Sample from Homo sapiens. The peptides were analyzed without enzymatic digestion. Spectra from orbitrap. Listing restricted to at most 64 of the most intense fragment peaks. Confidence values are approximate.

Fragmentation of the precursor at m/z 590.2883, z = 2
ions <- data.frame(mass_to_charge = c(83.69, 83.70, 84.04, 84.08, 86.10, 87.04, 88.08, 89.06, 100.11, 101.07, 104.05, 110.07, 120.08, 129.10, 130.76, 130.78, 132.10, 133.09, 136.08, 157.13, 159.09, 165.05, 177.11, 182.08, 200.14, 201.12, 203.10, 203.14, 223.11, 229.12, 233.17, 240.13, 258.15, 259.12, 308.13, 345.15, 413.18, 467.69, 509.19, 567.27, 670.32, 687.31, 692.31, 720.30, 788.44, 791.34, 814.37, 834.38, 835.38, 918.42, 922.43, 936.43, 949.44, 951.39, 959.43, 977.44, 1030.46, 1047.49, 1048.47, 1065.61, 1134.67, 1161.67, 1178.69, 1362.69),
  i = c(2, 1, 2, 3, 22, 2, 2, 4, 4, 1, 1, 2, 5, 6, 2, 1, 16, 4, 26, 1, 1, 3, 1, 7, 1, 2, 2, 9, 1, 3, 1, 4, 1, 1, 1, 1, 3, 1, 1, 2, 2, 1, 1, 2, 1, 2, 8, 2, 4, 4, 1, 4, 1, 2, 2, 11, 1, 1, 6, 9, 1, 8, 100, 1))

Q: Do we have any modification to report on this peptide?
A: No, none to report.

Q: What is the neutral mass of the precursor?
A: The m/z less the proton mass (1.00728), all multiplied by 2, is 1178.562 Da.

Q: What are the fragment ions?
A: 132.10 = y1 +L, 203.14 = y2 +A, 922.43 = y8, 258.15 = b2 +KE, 670.32 = b5 +PWE, 814.37 = b7 +SG, 977.44 = b8 +Y, 1048.47 = b9 +A, 240.13 = b2-H2O, 959.43 = b8-H2O, 1030.46 = b9-H2O, 949.44 = a8, 308.13 = internal SGY, 413.18 = internal EPW, 720.30 = internal PWESGY, 84.04 = imm. E-H2O, 84.08 = imm. K-NH3, 86.10 = imm. L/I, 136.08 = imm. Y, 159.09 = imm. W

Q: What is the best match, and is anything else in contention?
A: {"KEPWESGYAL": "99%"}

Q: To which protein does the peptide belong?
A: Protein strawberry notch homolog 2 (SBNO2, Q9Y2G9), residues 1123 to 1132.